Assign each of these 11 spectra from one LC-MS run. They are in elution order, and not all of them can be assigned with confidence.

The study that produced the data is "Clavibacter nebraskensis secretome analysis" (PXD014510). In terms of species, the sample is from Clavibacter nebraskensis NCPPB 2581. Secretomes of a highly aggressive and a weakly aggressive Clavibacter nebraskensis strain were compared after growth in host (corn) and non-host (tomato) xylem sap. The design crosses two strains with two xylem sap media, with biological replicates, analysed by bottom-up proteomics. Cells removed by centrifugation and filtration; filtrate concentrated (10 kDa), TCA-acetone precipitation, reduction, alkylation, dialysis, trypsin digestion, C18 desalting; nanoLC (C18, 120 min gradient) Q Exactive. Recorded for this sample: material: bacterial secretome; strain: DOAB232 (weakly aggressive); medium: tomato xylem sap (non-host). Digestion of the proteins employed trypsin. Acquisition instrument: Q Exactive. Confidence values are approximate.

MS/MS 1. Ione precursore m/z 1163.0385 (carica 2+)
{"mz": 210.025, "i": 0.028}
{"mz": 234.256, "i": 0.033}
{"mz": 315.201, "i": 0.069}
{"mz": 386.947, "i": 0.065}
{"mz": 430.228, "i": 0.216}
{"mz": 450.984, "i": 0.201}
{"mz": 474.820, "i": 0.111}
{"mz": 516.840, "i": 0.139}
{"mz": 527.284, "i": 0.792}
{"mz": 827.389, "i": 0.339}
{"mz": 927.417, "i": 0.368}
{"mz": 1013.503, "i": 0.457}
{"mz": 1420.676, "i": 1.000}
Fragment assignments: 315.201 y3; 430.228 y4; 527.284 y5; 827.389 y8
ID: AGAETAGGQYGATVTYNADPDPAK
Reliability: uncertain, 60%
Not ruled out: none close

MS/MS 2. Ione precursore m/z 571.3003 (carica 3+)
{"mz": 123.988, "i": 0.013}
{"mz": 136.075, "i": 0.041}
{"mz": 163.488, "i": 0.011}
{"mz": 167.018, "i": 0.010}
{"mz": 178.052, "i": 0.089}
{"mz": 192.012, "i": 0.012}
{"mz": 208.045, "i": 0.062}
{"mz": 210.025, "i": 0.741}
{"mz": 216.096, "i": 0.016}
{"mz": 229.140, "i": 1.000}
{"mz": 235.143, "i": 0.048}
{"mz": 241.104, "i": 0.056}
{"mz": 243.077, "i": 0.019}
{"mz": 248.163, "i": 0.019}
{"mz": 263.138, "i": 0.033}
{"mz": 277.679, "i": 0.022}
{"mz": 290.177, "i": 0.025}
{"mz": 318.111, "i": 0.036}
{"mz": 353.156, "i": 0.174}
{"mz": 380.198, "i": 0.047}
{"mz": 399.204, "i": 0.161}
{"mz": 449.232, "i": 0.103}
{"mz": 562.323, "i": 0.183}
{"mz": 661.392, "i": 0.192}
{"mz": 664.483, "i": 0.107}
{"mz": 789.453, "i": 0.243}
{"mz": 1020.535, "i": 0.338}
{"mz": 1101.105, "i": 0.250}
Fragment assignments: 136.075 imm(Y); 235.143 a2; 248.163 y2; 263.138 b2; 449.232 y4; 562.323 y5; 661.392 y6; 789.453 y7; 1020.535 y10
ID: VYSGTIASGSQVINSTK
Reliability: probable, 90%
Not ruled out: none close
Elemental formula: C73H122N20O27; Precursor error: +0.1 ppm; Intensity explained: 30%; Cleavages seen: 7 of 16; Species: Clavibacter nebraskensis

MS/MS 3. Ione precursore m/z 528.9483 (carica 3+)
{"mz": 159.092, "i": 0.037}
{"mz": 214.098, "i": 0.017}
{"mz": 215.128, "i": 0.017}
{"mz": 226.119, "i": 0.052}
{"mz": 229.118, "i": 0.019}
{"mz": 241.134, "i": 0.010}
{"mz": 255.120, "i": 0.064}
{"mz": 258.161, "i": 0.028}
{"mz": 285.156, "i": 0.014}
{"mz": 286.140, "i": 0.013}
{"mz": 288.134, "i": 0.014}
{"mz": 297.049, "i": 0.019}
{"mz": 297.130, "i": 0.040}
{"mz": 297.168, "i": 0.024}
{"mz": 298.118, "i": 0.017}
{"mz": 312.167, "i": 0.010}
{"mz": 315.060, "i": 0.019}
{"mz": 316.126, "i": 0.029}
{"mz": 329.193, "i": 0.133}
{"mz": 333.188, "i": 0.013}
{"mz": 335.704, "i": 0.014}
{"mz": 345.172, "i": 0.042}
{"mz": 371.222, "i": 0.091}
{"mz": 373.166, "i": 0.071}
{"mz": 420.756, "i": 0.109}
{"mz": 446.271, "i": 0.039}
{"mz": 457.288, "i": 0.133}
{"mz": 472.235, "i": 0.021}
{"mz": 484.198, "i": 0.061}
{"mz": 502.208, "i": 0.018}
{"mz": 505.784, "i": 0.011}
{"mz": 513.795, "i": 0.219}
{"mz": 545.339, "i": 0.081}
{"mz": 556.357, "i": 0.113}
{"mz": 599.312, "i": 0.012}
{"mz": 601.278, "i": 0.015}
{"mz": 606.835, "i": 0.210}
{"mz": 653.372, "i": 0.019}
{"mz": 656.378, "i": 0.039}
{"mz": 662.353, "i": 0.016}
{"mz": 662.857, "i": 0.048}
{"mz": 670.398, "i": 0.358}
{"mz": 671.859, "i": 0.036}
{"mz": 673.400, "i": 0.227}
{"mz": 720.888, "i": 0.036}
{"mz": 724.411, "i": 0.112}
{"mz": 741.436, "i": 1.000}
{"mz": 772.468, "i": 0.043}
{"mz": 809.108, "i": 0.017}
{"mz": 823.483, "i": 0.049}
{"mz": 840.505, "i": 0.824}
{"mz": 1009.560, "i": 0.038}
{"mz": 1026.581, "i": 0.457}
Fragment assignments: 159.092 imm(W); 226.119 b3-H2O; 229.118 int(VE); 285.156 int(VAN); 288.134 int(EW-CO); 298.118 int(EW-H2O); 312.167 y3-NH3; 316.126 int(EW); 329.193 y3; 335.704 y6 2+; 345.172 int(WW-CO); 371.222 y7 2+; 373.166 int(WW); 420.756 y8 2+; 457.288 y4; 472.235 int(WWV); 484.198 int(EWW-H2O); 502.208 int(EWW); 513.795 y9 2+; 556.357 y5; 601.278 int(VEWW); 606.835 y10 2+; 653.372 y6-NH3; 662.353 y11-H2O 2+; 670.398 y6; 720.888 y12 2+; 724.411 y7-NH3; 741.436 y7; 823.483 y8-NH3; 840.505 y8; 1009.560 y9-NH3; 1026.581 y9
ID: GSVEWWVANVKPGR
Reliability: secure, 99%
Not ruled out: none close
Elemental formula: C73H109N21O19; Precursor error: +1.4 ppm; Intensity explained: 84%; Cleavages seen: 9 of 13; Species: Clavibacter nebraskensis

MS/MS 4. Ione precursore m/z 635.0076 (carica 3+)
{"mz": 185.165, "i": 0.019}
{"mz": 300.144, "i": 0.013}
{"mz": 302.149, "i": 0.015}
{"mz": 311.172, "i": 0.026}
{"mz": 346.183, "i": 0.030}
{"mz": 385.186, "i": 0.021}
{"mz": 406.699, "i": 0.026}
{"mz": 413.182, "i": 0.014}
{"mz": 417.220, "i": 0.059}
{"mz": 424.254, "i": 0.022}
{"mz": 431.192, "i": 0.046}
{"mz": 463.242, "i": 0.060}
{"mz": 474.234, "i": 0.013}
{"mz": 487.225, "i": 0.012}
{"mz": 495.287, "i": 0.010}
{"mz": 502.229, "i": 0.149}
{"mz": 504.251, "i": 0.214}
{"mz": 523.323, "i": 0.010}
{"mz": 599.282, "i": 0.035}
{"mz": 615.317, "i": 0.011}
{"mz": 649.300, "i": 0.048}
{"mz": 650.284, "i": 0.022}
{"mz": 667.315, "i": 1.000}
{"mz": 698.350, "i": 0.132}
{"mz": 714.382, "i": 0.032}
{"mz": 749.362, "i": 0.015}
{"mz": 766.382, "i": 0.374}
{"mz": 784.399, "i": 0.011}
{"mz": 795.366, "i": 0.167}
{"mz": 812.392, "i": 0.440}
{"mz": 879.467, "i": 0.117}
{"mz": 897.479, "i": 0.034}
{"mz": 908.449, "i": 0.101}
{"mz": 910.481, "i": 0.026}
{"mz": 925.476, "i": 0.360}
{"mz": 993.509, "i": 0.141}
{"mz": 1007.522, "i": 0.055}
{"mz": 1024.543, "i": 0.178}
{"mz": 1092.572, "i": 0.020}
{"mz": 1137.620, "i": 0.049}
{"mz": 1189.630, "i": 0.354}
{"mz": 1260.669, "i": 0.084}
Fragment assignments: 185.165 a2; 302.149 int(PGF); 311.172 int(PVN); 346.183 y3; 417.220 y4; 424.254 int(PVNL); 431.192 int(PGFE); 487.225 y5-NH3; 502.229 int(PGFEA); 504.251 y5; 523.323 int(PVNLV); 599.282 int(PGFEAP); 649.300 y6-H2O; 650.284 y6-NH3; 667.315 y6; 714.382 b7; 749.362 y7-NH3; 766.382 y7; 879.467 y8; 993.509 y9; 1007.522 b10-NH3; 1024.543 b10; 1092.572 y10; 1137.620 b11; 1189.630 y11; 1260.669 y12
ID: LVPGFEAPVNLVYSAGNR
Reliability: secure, 99%
Not ruled out: none close
Elemental formula: C87H135N23O25; Precursor error: +0.5 ppm; Intensity explained: 68%; Cleavages seen: 10 of 17; Species: Clavibacter nebraskensis

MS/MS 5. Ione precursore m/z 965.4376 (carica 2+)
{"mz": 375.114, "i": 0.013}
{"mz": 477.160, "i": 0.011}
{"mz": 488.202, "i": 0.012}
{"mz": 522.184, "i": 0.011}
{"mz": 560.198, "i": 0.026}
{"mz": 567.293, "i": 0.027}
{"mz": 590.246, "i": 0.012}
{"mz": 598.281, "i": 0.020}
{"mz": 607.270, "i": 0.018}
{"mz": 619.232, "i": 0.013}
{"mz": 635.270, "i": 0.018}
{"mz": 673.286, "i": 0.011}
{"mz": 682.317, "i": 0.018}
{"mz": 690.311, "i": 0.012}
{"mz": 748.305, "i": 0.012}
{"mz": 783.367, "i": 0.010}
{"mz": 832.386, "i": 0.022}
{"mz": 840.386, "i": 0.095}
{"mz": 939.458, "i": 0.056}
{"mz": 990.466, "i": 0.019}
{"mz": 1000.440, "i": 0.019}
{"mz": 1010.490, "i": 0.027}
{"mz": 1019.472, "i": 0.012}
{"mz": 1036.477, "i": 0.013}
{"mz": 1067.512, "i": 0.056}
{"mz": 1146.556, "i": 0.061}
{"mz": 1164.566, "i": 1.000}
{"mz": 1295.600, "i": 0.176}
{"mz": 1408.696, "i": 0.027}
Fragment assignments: 375.114 int(DGSD); 522.184 b5; 567.293 y4; 607.270 a6; 635.270 b6; 682.317 y5; 748.305 b7-H2O; 783.367 y6; 840.386 y7; 939.458 y8; 1010.490 y9; 1067.512 y10; 1146.556 y11-H2O; 1164.566 y11; 1295.600 y12; 1408.696 y13
ID: FDGSDLMPGAVGTDSFWK
Reliability: secure, 99%
Not ruled out: none close
Elemental formula: C87H124N20O28S; Precursor error: -0.4 ppm; Intensity explained: 89%; Cleavages seen: 10 of 17; Species: Clavibacter nebraskensis

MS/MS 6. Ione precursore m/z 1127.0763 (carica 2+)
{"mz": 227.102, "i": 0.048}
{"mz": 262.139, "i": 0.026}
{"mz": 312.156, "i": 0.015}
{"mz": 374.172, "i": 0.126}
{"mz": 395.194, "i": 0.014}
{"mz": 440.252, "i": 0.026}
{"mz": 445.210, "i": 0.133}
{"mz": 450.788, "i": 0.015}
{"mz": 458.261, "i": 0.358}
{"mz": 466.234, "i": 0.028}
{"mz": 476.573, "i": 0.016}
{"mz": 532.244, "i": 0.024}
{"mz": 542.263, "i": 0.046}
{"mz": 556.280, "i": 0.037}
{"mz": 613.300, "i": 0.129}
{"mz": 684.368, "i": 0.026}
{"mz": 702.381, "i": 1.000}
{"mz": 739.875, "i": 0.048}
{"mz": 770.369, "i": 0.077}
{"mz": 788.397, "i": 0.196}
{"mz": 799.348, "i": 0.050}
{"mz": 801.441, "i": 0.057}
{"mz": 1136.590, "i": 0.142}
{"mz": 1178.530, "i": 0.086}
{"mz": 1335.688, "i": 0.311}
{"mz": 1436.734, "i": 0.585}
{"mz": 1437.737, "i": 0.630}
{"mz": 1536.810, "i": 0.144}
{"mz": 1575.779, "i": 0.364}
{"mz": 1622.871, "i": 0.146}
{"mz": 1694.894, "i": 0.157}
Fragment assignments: 227.102 int(PE); 262.139 y2; 312.156 int(PVD); 374.172 int(PEF); 395.194 b4-H2O; 440.252 y4-H2O; 445.210 int(PEFA); 458.261 y4; 542.263 b5-H2O; 613.300 b6-H2O; 684.368 y6-H2O; 702.381 y6; 801.441 y7; 1136.590 y10; 1335.688 y12; 1436.734 y13; 1437.737 y13 isotope
ID: SVPEFASVTAQSTFVPFPVDK
Reliability: probable, 90%
Not ruled out: none close
Elemental formula: C105H157N23O32; Precursor error: +0.7 ppm; Intensity explained: 73%; Cleavages seen: 7 of 20; Species: Clavibacter nebraskensis

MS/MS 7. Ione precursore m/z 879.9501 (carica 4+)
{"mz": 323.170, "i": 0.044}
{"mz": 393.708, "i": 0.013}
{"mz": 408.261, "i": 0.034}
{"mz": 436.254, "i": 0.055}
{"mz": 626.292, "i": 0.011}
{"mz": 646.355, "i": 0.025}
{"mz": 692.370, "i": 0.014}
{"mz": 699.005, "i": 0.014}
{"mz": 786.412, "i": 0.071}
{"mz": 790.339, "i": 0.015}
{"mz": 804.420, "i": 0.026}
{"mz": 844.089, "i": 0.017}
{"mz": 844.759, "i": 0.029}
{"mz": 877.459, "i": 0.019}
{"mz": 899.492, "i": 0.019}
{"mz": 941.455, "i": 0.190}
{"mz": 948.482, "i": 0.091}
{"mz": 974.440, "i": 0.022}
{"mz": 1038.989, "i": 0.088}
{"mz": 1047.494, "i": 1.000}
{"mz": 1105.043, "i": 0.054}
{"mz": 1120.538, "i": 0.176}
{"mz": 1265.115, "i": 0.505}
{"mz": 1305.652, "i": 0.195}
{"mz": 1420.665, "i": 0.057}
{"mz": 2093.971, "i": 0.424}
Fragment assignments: 323.170 int(APGP); 436.254 int(PGPAI); 646.355 b6; 692.370 y6; 786.412 b8-H2O; 804.420 b8; 877.459 y8; 899.492 b9-H2O; 941.455 y18 2+; 948.482 y9; 1038.989 y20-NH3 2+; 1047.494 y20 2+; 1120.538 y11; 1265.115 y25 2+; 1305.652 y13; 1420.665 y14; 2093.971 y20
ID: QLAAYVASLAPGPAIPDGQYLDGKGDAANGAELFR
Reliability: probable, 90%
Not ruled out: none close
Elemental formula: C157H242N42O50; Precursor error: +0.8 ppm; Intensity explained: 93%; Cleavages seen: 11 of 34; Species: Clavibacter nebraskensis

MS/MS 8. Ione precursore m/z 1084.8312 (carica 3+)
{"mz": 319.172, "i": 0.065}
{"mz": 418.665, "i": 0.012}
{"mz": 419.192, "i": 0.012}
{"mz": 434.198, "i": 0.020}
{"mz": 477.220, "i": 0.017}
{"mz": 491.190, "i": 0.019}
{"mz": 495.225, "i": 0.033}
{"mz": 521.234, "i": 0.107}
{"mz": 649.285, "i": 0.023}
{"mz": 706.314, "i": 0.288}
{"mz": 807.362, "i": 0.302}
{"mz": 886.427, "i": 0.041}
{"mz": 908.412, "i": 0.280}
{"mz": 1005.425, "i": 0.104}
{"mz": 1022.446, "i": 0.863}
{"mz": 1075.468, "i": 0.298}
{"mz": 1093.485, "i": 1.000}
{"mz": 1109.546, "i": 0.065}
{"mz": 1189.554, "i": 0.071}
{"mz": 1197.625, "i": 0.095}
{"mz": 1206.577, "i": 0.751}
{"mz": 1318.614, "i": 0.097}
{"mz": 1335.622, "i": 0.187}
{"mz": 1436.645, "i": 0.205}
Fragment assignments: 319.172 y3; 434.198 y4; 477.220 b4-H2O; 495.225 b4; 521.234 y5; 649.285 y6; 706.314 y7; 807.362 y8; 908.412 y9; 1005.425 y10-NH3; 1022.446 y10; 1075.468 y11-H2O; 1093.485 y11; 1109.546 b10-NH3; 1189.554 y12-NH3; 1206.577 y12; 1335.622 y13; 1436.645 y14
ID: VFTM[+15.9949]VANSFLAEGGDNFTELANTTGQSDSGR
Reliability: probable, 90%
Not ruled out: none close
Elemental formula: C137H210N38O52S; Precursor error: +1.3 ppm; Intensity explained: 94%; Cleavages seen: 13 of 30; Species: Clavibacter nebraskensis

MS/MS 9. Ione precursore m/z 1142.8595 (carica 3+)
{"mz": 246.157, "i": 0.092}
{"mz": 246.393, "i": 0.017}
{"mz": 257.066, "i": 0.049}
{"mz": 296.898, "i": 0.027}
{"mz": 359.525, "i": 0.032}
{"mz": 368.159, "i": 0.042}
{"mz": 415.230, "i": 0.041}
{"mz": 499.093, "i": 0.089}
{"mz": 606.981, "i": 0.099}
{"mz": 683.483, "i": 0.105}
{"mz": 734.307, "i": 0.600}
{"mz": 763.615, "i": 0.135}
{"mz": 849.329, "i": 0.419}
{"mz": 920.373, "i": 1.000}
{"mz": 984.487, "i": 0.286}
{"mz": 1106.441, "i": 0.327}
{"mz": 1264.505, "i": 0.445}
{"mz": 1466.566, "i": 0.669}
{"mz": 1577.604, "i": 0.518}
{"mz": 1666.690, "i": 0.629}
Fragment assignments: 246.157 y2; 734.307 y7; 849.329 y8; 920.373 y9; 984.487 b10; 1106.441 y10; 1264.505 y12; 1466.566 y14; 1577.604 y15-NH3
ID: TAAAEQGLELIDVYTSVAQSDGTWADGNSDDAR
Reliability: probable, 90%
Not ruled out: none close
Elemental formula: C143H220N40O58; Precursor error: +2.1 ppm; Intensity explained: 77%; Cleavages seen: 8 of 32; Species: Clavibacter nebraskensis

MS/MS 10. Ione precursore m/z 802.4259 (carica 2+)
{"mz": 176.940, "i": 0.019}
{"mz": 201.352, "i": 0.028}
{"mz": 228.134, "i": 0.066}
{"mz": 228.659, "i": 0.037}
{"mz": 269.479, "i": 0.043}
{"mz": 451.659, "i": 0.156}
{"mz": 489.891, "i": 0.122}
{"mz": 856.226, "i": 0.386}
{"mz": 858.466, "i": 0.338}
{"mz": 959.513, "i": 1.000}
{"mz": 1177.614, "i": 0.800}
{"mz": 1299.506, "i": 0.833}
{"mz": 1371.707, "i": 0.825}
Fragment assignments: 228.134 b2; 858.466 y8; 959.513 y9; 1177.614 y11
ID: NLAQFATEIADLAAR
Reliability: probable, 90%
Not ruled out: none close
Elemental formula: C70H114N20O23; Precursor error: +0.4 ppm; Intensity explained: 47%; Cleavages seen: 4 of 14; Species: Clavibacter nebraskensis

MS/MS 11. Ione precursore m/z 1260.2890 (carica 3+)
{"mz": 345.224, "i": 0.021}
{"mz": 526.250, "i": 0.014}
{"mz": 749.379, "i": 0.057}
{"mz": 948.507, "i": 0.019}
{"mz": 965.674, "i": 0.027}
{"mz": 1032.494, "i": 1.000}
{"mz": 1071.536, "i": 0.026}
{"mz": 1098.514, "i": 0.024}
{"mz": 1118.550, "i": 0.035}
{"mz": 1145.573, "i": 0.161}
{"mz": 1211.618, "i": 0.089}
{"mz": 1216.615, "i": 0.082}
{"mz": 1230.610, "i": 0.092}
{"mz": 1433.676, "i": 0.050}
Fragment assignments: 345.224 y3; 526.250 int(PDLAE); 749.379 y7; 1032.494 y10; 1098.514 b11-H2O; 1145.573 y11; 1211.618 b12-H2O; 1216.615 y12
ID: GTPVSTTC[+57.0215]AQLLPDLAEFGLGFASEALPADTSTDGLR
Reliability: uncertain, 60%
Not ruled out: none close